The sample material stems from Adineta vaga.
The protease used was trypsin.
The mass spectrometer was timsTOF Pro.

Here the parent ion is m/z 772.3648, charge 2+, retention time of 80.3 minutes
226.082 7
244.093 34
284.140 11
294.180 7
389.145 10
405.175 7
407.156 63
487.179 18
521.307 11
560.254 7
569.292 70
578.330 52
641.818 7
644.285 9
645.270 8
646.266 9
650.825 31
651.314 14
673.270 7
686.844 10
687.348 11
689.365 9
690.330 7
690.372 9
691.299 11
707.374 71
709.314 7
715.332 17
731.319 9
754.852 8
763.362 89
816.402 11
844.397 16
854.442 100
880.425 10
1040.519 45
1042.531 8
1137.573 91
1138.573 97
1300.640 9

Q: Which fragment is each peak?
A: {"294.180": "y2 +FK", "521.307": "y5 +GGI", "578.330": "y6 +G", "707.374": "y7 +E", "854.442": "y8 +F", "1040.519": "y9 +W", "1137.573": "y10 +P", "569.292": "y10++", "1300.640": "y11 +Y", "650.825": "y11++", "244.093": "b2 +QD", "407.156": "b3 +Y", "689.365": "y7-H2O", "641.818": "y11-H2O++", "226.082": "b2-H2O", "389.145": "b3-H2O", "487.179": "b4-NH3", "673.270": "b5-NH3", "763.362": "precursor-H2O++", "284.140": "internal PW", "560.254": "internal PWFE", "1138.573": "y10 isotope"}

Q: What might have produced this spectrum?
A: QDYPWFEGGGIFK
ID confidence: 99%